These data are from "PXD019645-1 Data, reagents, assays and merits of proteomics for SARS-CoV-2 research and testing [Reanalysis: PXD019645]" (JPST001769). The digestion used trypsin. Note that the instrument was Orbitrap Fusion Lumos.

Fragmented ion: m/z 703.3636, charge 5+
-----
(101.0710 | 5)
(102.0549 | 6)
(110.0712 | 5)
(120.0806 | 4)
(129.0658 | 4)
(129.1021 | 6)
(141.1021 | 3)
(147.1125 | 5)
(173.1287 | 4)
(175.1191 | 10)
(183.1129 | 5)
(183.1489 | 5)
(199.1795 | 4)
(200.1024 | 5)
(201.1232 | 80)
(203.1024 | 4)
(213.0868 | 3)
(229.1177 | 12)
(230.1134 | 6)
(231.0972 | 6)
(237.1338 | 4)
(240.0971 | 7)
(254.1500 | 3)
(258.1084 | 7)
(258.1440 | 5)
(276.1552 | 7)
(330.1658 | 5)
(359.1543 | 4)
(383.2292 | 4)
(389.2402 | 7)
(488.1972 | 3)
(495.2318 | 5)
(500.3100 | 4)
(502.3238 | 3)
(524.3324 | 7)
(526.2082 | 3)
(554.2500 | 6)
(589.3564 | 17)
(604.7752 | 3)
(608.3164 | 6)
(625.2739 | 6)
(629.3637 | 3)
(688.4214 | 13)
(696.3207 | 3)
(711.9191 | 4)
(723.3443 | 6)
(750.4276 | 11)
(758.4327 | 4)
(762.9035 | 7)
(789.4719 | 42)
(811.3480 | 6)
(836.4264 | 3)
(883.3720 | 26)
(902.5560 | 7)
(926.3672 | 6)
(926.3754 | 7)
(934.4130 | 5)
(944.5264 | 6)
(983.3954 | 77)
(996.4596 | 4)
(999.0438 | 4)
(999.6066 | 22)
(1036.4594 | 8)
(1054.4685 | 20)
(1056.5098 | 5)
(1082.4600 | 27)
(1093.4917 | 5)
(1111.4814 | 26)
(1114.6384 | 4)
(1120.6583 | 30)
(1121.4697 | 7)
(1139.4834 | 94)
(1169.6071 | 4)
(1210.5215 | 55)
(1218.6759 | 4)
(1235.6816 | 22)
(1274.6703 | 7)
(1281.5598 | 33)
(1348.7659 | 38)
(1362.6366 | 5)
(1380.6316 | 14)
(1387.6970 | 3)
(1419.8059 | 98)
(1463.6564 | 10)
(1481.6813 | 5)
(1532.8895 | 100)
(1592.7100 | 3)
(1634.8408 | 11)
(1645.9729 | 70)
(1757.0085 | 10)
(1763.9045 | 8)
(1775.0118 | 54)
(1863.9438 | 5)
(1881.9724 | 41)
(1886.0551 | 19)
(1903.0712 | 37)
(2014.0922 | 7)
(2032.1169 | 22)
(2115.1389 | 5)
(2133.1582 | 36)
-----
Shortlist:
1) [Gln->pyro-Glu]-QAPHHAADDGVGAAVTEQELLALDTIRPEHVLR: firm, 99%
Molecular formula: C152H242N46O50
Precursor error: +0.2 ppm
Intensity explained: 74%
Cleavages seen: 22 of 32
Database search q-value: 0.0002
Measured neutral mass: 3511.782 Da
Residues whose order the peaks leave open: Q1-H5, T25-R27, P28-E29, H30-L32
Marked peaks:
101.0710  Imm-Q
102.0549  Imm-E
110.0712  Imm-H
129.0658  GA internal
173.1287  VT-28 internal
175.1191  y1
183.1129  VT-18 internal
200.1024  GAA internal
201.1232  VT internal
203.1024  TE-28 internal
213.0868  TE-18 internal
229.1177  LD internal
230.1134  EQ-28 internal
231.0972  TE internal
237.1338  HV internal
240.0971  EQ-18 internal
258.1084  EQ internal
330.1658  VTE internal
359.1543  TEQ internal
488.1972  TEQE internal
524.3324  y4
554.2500  b5
696.3207  b7
750.4276  y6
758.4327  y13-17^2
811.3480  b8
926.3754  b9
934.4130  b19^2
983.3954  b10
1054.4685  a11
1082.4600  b11
1120.6583  y9
1121.4697  b12-18
1139.4834  b12
1210.5215  b13
1235.6816  y10
1281.5598  b14
1348.7659  y11
1380.6316  b15
1419.8059  y12
1463.6564  b16-18
1481.6813  b16
1532.8895  y13
1592.7100  b17-18
1645.9729  y14
1757.0085  y15-18
1775.0118  y15
1886.0551  y16-17
1903.0712  y16
2014.0922  y17-18
2032.1169  y17
2115.1389  y18-18
2133.1582  y18